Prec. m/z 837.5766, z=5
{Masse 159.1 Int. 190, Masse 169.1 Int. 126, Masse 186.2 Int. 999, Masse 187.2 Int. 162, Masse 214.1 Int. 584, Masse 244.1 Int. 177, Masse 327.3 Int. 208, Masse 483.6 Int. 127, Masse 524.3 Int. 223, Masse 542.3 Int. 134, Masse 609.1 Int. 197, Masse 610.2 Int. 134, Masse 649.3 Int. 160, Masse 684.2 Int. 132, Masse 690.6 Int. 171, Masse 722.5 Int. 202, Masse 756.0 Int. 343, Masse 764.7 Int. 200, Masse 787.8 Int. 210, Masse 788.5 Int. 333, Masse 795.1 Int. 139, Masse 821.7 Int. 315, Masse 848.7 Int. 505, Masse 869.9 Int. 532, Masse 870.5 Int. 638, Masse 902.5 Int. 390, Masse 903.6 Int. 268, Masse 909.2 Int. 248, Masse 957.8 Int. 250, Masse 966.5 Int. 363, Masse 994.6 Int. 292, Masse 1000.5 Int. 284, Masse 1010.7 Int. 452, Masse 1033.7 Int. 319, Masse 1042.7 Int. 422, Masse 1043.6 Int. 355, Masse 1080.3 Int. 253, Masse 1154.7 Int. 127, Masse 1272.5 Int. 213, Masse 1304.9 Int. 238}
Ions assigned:
| m/z | ion |
|---|---|
| 159.1 | imm W |
| 186.2 | a_2 |
| 214.1 | b_2 |
| 327.3 | b_3 |
| 542.3 | a_5 |
| 684.2 | y_6 |
| 722.5 | y_13^2 |
| 787.8 | y_14^2 |
| 869.9 | y_24^3 |
| 966.5 | y_9 |
| 1000.5 | y_27^3 |
| 1042.7 | y_19^2 |
| 1080.3 | y_10 |
| 1154.7 | y_21^2 |
Likeliest peptide: NVLGWQDANSTEFDPTTSHPVVVDMPEHNPGQM[+15.9949]GGTM[+15.9949]R
Posterior probability: 90%
Modifications: oxidation on M33 and oxidation on M37
Formula: C176H267N51O62S3
Cleavages seen: 11 of 37
Residues whose order the peaks leave open: N1-V2, G4-T11, E12-D14, P15-T17, S18-H19, P20-D24, P26-H28, P30-Q32, M33-R38

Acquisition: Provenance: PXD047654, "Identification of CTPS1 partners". Material from Homo sapiens was analysed. The sample: strain: HEK293T; material: cells; extract: GFP-Trap immunoprecipitate, on-bead tryptic digest. Proteins were subjected to digestion with trypsin. Spectra were recorded on Orbitrap Fusion using HCD fragmentation. Low-resolution MS/MS; allow 0.5 m/z on fragment masses.